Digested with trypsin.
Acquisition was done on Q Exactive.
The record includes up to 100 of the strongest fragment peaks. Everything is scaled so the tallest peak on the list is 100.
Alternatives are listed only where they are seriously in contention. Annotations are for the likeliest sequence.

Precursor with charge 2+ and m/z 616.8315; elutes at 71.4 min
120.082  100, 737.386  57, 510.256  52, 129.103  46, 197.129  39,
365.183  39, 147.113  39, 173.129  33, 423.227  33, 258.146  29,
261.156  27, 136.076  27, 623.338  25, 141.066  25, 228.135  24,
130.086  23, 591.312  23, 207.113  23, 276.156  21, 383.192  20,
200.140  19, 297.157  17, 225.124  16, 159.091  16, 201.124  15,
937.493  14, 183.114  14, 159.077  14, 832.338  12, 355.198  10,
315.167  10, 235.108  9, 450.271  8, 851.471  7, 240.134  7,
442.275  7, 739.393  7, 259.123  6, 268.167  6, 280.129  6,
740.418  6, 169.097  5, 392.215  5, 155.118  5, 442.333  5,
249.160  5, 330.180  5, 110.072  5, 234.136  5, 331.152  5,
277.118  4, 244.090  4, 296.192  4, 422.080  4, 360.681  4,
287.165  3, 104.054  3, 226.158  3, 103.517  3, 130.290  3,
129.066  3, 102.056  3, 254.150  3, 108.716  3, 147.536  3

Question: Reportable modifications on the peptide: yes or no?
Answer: Yes. Mods: cyclisation to pyroglutamate on the N-terminus.

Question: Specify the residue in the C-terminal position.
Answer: K = lysine.

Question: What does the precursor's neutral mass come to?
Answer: The value is 1231.648 Da, the product of (m/z − 1.00728) and 2.

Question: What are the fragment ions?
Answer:
m/z 102.056: imm(E)
m/z 120.082: imm(F)
m/z 129.103: y1-H2O
m/z 130.086: y1-NH3
m/z 141.066: int(AS-H2O)
m/z 147.113: y1
m/z 159.077: int(AS)
m/z 173.129: int(SL-CO)
m/z 183.114: int(SL-H2O)
m/z 197.129: a2
m/z 200.140: int(LN-CO)
m/z 201.124: int(SL)
m/z 207.113: b2-H2O
m/z 225.124: b2
m/z 228.135: int(LN)
m/z 235.108: int(SF)
m/z 258.146: y2-H2O
m/z 268.167: a3
m/z 276.156: y2
m/z 277.118: int(FE)
m/z 297.157: int(SLN-H2O)
m/z 315.167: int(SLN)
m/z 355.198: a4
m/z 360.681: y6-NH3 2+
m/z 365.183: b4-H2O
m/z 383.192: b4
m/z 423.227: y3
m/z 510.256: y4
m/z 623.338: y5
m/z 737.386: y6
m/z 937.493: y8

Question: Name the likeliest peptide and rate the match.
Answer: [-17.0265]-QLASLNLSFEK, near certain, 99%

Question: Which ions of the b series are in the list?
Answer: b2 and b4.